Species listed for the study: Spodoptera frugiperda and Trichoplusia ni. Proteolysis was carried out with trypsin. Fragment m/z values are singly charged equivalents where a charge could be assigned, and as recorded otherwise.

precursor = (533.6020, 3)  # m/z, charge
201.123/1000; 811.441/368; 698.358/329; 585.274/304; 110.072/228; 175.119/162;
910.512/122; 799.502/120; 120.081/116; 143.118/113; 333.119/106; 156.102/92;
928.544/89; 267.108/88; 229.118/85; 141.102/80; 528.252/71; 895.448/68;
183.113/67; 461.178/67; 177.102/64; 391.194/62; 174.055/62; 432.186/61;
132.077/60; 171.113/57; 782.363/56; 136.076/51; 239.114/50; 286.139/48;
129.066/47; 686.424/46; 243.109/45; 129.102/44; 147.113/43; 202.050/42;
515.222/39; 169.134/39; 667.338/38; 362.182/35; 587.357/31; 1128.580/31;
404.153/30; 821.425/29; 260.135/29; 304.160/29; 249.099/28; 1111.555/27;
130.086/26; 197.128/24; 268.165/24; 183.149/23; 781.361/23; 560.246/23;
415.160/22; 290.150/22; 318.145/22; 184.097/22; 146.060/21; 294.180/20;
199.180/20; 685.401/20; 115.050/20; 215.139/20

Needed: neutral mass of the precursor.
M = (m/z − 1.00728) × 3 = 1597.784 Da.

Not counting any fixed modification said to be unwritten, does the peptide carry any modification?
Yes, the peptide carries dioxidation on W6.

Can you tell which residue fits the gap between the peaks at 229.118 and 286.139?
The interval measures 57.021 and matches glycine (G), residue mass 57.021.

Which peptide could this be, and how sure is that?
DIGANW(diox)VILGHSER - good

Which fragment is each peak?
imm(H) 110.072
int GA 129.066
int IG-CO 143.118
int IG 171.113
y1 175.119
a2 201.123
b2 229.118
int GAN 243.109
b3 286.139
int W(diox)V-CO 290.150
y2 304.160
int W(diox)V 318.145
int NW(diox) 333.119
y3 391.194
int ANW(diox) 404.153
int NW(diox)V 432.186
int GANW(diox) 461.178
y4 528.252
y5 585.274
y6 698.358
y7 811.441
y8 910.512
y9-NH3 1111.555
y9 1128.580

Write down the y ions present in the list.
y1, y2, y3, y4, y5, y6, y7, y8 and y9.